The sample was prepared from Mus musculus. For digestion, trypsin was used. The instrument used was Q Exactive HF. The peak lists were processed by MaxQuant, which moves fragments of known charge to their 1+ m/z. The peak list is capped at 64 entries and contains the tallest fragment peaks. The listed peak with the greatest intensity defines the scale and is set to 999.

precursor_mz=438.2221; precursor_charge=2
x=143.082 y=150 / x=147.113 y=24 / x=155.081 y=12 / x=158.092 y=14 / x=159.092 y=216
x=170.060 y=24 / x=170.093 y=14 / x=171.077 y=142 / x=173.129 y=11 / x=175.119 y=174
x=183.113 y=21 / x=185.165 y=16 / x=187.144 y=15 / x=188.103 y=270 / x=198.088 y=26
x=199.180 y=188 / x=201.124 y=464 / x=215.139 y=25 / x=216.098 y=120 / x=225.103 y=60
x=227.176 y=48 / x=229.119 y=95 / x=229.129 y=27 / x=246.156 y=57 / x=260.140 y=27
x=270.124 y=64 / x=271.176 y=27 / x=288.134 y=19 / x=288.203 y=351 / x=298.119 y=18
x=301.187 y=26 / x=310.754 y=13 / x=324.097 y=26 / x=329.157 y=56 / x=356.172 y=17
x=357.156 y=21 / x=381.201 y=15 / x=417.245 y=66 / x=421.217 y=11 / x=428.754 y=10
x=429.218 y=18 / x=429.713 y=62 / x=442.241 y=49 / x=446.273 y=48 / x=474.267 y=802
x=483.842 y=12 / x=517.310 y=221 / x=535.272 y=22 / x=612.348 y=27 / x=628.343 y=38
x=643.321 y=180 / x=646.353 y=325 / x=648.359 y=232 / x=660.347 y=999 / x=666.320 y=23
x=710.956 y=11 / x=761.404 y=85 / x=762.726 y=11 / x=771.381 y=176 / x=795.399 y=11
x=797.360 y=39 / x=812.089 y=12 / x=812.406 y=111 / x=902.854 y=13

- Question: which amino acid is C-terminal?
  That is arginine (R).

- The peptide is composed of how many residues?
  7 amino acid residues.

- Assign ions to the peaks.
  [(175.119, "y1+"), (288.203, "y2+"), (417.245, "y3+"), (474.267, "y4+"), (660.347, "y5+"), (381.201, "y6++"), (216.098, "b2+"), (158.092, "y1-NH3+"), (271.176, "y2-NH3+"), (643.321, "y5-NH3+"), (198.088, "b2-H2O+"), (188.103, "a2+"), (429.218, "parent-H2O++"), (429.713, "parent-NH3++"), (260.140, "int. TW-CO"), (270.124, "int. TW-H2O"), (288.134, "int. TW"), (159.092, "imm. W")]

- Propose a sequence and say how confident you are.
  NTWGEIR
Assignment confidence: 99%
Also possible: none found

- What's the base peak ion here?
  m/z 660.347: y5+, the last 5 residues (WGEIR), charge 1+.

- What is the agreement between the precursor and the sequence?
  Error in ppm: -0.1 (calculated m/z 438.2221).

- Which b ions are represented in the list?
  b2.